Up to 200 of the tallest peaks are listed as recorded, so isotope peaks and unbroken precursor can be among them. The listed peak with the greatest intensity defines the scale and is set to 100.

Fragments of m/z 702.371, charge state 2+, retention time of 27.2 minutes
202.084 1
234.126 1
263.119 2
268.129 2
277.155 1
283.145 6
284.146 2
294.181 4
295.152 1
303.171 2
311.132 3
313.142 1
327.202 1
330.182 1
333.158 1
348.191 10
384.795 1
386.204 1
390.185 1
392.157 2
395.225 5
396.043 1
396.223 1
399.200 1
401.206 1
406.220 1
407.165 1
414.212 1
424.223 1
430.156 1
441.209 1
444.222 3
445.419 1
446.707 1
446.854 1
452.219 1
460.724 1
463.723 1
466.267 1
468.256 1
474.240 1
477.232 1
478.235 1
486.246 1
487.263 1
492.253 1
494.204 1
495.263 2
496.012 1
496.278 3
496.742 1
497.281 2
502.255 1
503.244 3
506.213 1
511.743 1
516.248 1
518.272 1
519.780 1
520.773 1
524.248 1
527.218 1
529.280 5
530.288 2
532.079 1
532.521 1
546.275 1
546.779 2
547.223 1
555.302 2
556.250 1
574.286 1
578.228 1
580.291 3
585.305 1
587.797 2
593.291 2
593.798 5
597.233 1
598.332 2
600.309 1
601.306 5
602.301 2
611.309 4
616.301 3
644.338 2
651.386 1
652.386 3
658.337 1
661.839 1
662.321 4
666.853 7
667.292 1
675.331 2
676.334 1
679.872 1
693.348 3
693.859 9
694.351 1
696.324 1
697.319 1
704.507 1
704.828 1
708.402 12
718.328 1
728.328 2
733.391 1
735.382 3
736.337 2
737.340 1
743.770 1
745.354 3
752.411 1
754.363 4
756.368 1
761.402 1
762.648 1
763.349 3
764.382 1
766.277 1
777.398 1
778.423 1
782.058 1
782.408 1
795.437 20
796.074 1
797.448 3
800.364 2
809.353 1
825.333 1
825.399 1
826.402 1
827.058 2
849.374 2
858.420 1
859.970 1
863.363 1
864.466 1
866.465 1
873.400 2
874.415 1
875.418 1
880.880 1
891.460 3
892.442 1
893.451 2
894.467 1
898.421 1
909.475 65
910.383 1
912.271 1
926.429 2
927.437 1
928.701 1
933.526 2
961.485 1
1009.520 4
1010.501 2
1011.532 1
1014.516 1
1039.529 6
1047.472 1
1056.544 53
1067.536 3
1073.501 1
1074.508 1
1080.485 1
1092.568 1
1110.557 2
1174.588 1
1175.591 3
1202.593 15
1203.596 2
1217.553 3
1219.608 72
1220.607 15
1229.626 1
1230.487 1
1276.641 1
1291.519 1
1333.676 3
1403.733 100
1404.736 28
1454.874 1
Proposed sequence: AIYFNSGK(cam)ATFK
Reliability: 0.90
Theoretical neutral mass: 1402.7245 Da; Cleavages seen: 10 of 11; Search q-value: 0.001; Neutral mass: 1402.727 Da; Order not shown by the fragments: F11-K12
Explained peaks:
m/z 1403.733: parent
m/z 1219.608: y10
m/z 909.475: y8
m/z 1056.544: y9
m/z 1404.736: parent isotope
m/z 795.437: y7
m/z 1202.593: y10-NH3
m/z 1220.607: y10 isotope
m/z 708.402: y6
m/z 348.191: b3
m/z 693.859: parent-NH3++
m/z 666.853: y11++
m/z 1039.529: y9-NH3
m/z 395.225: y3
m/z 601.306: y10-H2O++
m/z 1009.520: b9
m/z 294.181: y2
m/z 891.460: y8-H2O
m/z 444.222: int(NSGK(cam))
m/z 1110.557: b10
m/z 495.263: b4
m/z 736.337: b7-NH3
m/z 1203.596: y10-NH3 isotope
m/z 546.779: b10-H2O++
m/z 466.267: y4
m/z 519.780: y9-H2O++
m/z 651.386: y5
m/z 658.337: y11-NH3++
m/z 496.742: b9-NH3++
m/z 737.340: b7-NH3 isotope
m/z 424.223: int(IYF)
m/z 277.155: y2-NH3
m/z 330.182: b3-H2O
m/z 696.324: b6
m/z 892.442: y8-NH3
m/z 202.084: int(NS)

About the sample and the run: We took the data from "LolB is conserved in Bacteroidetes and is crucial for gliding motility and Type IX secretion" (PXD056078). Sampled organism(s): Flavobacterium johnsoniae. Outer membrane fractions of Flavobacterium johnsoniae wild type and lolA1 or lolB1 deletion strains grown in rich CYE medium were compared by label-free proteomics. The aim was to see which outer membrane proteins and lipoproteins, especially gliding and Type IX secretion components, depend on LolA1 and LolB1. The digestion used trypsin. The data come from timsTOF Pro.